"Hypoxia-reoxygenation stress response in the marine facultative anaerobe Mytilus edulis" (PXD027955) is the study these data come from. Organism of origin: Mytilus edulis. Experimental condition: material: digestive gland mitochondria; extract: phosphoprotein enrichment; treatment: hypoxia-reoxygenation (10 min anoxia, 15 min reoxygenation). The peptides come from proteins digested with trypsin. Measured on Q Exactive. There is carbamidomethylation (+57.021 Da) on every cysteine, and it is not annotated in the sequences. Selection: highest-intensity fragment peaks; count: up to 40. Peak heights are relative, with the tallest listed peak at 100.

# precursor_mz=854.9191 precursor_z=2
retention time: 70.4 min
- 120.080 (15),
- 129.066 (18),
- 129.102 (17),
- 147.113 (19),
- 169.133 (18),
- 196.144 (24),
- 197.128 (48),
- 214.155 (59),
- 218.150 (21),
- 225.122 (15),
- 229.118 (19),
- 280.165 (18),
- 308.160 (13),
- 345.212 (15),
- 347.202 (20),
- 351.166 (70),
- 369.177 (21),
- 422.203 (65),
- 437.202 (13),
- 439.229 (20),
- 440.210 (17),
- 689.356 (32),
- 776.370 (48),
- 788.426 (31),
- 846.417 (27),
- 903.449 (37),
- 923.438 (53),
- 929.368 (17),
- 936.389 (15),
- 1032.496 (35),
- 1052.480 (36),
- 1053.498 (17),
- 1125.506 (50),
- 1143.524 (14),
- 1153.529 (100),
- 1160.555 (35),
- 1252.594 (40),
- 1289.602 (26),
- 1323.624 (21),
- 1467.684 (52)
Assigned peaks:
y1 147.113
y2 218.150
y7 776.370
y8 923.438
y9 1052.480
y10 1153.529
y11 1252.594
y12 1323.624
y14 1467.684
y1-H2O 129.102
b2-NH3 225.122
b4-NH3 369.177
b5-H2O 439.229
b5-NH3 440.210
a2 214.155
F immonium 120.080
Likeliest peptide: QIGSAVTEFGCNQVAK [very high]
Modifications: only the fixed ones
Species: Mytilus edulis
Neutral mass: 1707.824 Da